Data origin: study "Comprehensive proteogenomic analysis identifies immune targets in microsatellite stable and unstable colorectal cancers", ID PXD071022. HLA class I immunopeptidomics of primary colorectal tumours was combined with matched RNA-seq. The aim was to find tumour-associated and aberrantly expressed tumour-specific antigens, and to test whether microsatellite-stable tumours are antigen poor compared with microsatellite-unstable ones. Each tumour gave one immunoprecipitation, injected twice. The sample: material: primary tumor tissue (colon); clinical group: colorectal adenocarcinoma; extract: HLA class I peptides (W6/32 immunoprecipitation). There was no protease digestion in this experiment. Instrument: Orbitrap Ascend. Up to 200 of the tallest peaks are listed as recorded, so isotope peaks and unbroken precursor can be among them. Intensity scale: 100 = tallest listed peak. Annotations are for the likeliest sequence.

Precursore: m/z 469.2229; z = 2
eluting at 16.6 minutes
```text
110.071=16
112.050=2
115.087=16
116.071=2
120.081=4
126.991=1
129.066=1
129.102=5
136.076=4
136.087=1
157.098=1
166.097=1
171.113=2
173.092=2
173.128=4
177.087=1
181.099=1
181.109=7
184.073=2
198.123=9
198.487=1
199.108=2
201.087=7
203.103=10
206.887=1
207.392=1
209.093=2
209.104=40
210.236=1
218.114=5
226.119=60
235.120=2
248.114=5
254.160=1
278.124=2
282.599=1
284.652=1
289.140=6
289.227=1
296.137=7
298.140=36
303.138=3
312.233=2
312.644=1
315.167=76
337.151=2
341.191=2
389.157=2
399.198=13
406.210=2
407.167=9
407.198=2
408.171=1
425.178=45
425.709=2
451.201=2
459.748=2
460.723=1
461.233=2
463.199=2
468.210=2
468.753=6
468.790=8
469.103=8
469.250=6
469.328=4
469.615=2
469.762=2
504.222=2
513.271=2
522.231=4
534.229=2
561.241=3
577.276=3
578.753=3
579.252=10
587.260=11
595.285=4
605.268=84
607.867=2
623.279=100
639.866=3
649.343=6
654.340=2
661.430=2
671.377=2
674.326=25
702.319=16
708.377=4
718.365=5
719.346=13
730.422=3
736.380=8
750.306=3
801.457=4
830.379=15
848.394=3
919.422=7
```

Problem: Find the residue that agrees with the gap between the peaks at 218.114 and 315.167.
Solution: Peak-to-peak difference 97.053; matches proline (P), residue mass 97.053.

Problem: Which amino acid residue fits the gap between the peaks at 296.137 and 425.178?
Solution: The separation is 129.041, consistent with glutamate (E) at residue mass 129.043.

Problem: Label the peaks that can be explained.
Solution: b6+ at 623.279 | b6-H2O+ at 605.268 | y3+ at 315.167 | internal PQ at 226.119 | b4+ at 425.178 | b2+ at 209.104 | y3-NH3+ at 298.140 | b7-H2O+ at 702.319 | Imm-H at 110.071 | b8-H2O+ at 830.379 | b4-H2O+ at 407.167 | internal PQ-CO at 198.123 | y2-NH3+ at 201.087 | a2+ at 181.109 | b3+ at 296.137 | y2+ at 218.114 | a6+ at 595.285 | b5+ at 522.231 | b6-H2O++ at 303.138 | b8+ at 848.394 | internal PT at 199.108 | y5+ at 513.271 | b3-H2O+ at 278.124 | internal PT-CO at 171.113 | b5-H2O+ at 504.222 | internal PT-H2O at 181.099 | b4-H2O+ 13C at 408.171

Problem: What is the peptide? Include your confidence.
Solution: {"HASEPTPQA": 0.99}

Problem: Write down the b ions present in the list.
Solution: b2, b3, b4, b5, b6 and b8.

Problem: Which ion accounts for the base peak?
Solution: At m/z 623.279: b6+, corresponding to the first 6 residues (HASEPT), charge 1+.

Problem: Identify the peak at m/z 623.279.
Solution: The ion at m/z 623.279 is b6+, corresponding to the first 6 residues (HASEPT), charge 1+.